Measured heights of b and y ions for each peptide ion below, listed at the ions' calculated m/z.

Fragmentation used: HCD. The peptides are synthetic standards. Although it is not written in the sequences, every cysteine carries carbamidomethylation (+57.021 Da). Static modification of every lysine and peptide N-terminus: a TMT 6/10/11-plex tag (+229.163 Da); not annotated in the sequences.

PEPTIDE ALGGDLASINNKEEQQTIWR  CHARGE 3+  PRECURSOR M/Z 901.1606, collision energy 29
175.119 50 y1
301.207 82 b1
361.198 26 y2
414.291 48 b2
471.313 16 b3
474.282 6 y3
528.334 10 b4
575.330 14 y4
643.361 100 b5
703.389 10 y5
723.899 14 y9²⁺
756.445 34 b6
780.920 16 y10²⁺
806.975 18 b12²⁺
827.482 32 b7
831.447 34 y6
837.942 22 y11²⁺
871.496 28 b13²⁺
894.484 14 y12²⁺
914.514 48 b8
936.017 34 b14²⁺
938.000 18 y13²⁺
960.490 26 y7
973.518 16 y14²⁺
1000.047 22 b15²⁺
1027.599 10 b9
1030.060 70 y15²⁺
1064.076 18 b16²⁺
1087.574 6 y16²⁺
1089.532 20 y8
1114.600 26 b17²⁺
1116.084 14 y17²⁺
1141.641 10 b10
1144.595 46 y18²⁺
1171.142 22 b18²⁺
1201.137 36 y19²⁺
1255.684 10 b11
1264.182 36 b19²⁺
1560.833 10 y10
1674.876 20 y11

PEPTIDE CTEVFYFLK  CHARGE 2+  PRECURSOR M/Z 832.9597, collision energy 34
376.276 100 y1
390.201 54 b1
489.360 48 y2
491.249 20 b2
620.291 85 b3
636.428 54 y3
719.360 72 b4
799.492 50 y4
866.428 63 b5
946.560 47 y5
1029.491 42 b6
1045.628 24 y6
1174.671 11 y7
1176.560 28 b7
1275.719 18 y8
1289.644 17 b8

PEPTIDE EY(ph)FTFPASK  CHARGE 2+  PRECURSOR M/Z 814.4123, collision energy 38
359.213 36 b1
376.276 32 y1
463.308 26 y2
534.345 8 y3
602.242 18 b2
631.398 100 y4
749.311 15 b3
778.466 22 y5
850.359 17 b4
879.514 13 y6
997.427 21 b5
1026.582 7 y7
1094.480 1 b6
1165.517 5 b7
1252.549 1 b8
1269.612 3 y8

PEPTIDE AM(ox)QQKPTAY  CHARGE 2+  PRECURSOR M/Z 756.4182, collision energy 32
182.081 2 y1
253.118 3 y2
301.207 45 b1
354.166 3 y3
448.243 10 b2
451.219 35 y4
531.312 100 b5²⁺
576.301 7 b3
579.839 7 b6²⁺
630.363 57 b7²⁺
665.881 80 b8²⁺
704.360 21 b4
808.477 49 y5
936.535 22 y6
1061.618 18 b5
1064.594 24 y7
1211.629 14 y8

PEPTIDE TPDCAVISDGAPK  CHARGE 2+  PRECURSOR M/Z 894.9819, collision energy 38
331.218 45 b1
376.276 12 y1
473.328 100 y2
543.298 27 b3
601.387 41 y4
703.328 8 b4
716.414 7 y5
774.365 16 b5
803.446 17 y6
873.434 18 b6
916.530 11 y7
986.518 7 b7
1015.599 3 y8
1073.550 2 b8
1086.636 1 y9
1188.577 10 b9
1245.598 5 b10
1246.666 5 y10
1316.635 5 b11
1458.746 5 y12

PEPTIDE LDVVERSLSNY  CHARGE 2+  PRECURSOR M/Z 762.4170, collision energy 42
182.081 4 y1
296.124 4 y2
343.254 20 b1
383.156 2 y3
458.281 100 b2
471.285 16 b6²⁺
514.801 5 b7²⁺
557.350 64 b3
571.343 4 b8²⁺
614.859 4 b9²⁺
656.418 54 b4
671.880 7 b10²⁺
739.373 19 y6
785.461 27 b5
868.416 5 y7
941.562 1 b6
967.484 8 y8
1066.553 31 y9
1181.580 14 y10